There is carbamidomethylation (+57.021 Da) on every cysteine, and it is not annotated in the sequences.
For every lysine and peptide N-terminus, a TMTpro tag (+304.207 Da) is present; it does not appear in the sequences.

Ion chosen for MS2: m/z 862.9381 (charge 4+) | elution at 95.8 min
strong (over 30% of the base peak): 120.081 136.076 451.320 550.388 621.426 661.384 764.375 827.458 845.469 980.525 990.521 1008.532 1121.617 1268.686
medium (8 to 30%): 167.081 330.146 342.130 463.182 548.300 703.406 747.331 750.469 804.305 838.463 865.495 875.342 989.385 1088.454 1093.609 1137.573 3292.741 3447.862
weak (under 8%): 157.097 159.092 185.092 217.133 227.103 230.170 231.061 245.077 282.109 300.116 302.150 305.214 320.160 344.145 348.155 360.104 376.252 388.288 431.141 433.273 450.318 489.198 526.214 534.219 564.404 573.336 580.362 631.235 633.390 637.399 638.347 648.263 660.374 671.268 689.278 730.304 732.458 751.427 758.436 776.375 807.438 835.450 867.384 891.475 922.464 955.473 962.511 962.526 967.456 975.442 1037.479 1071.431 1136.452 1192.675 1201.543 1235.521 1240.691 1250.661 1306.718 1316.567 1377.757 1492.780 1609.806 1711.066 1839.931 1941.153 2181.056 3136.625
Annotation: 451.320 y1 +K; 550.388 y2 +V; 621.426 y3 +A; 750.469 y4 +E; 865.495 y5 +D; 980.525 y6 +D; 1093.609 y7 +I; 1192.675 y8 +V; 1306.718 y9 +N; 1377.757 y10 +A; 1492.780 y11 +D; 1839.931 y14 +PSY; 2181.056 y17 +PED; 433.273 b1 +Q; 548.300 b2 +D; 661.384 b3 +L; 758.436 b4 +P; 845.469 b5 +S; 1008.532 b6 +Y; 1121.617 b7 +L; 1268.686 b8 +F; 1609.806 b11 +PED; 732.458 y4-H2O; 962.511 y6-H2O; 827.458 b5-H2O; 990.521 b6-H2O; 633.390 a3; 1240.691 a8; 157.097 int(PS-CO); 167.081 int(PS-H2O); 185.092 int(PS); 227.103 int(PE); 231.061 int(DD); 245.077 int(ED); 282.109 int(DPS-H2O); 300.116 int(DPS); 330.146 int(PSY-H2O); 342.130 int(PED); 344.145 int(IDD); 348.155 int(PSY); 360.104 int(DDE); 431.141 int(DDEA); 463.182 int(DPSY); 489.198 int(FPED); 526.214 int(PEDPS); 534.219 int(PSYDA); 648.263 int(PSYDAN); 689.278 int(PEDPSY); 120.081 immonium F; 136.076 immonium Y; 305.214 cleaved tag
Interpretation: QDLPSYLFPEDPSYDANVIDDEAVK
P(correct): 0.99
Runners-up: -
Formula: C143[13C]14H236N30[15N]4O52
Monoisotopic mass: 3447.7219 Da
Error: +0.4 ppm
Bond coverage: 20 of 24
Protein match: 5'-AMP-activated protein kinase catalytic subunit alpha-2 (Prkaa2, Q09137)
Position in protein: 270-294
Protein's organism: Rattus norvegicus
Neutral mass: 3447.723 Da
Residues the ladder does not order: P9-D11, P12-Y14

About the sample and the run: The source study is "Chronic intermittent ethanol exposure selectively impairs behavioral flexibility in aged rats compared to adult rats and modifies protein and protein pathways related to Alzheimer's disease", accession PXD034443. Sample species: Rattus norvegicus. Experimental condition: material: hippocampus; time: young adult (8 weeks old at start); tmt mix: ethanol gavage and water gavage rats; fraction: 17. The peptides result from digestion with trypsin. What were the spectra measured on? Q Exactive HF.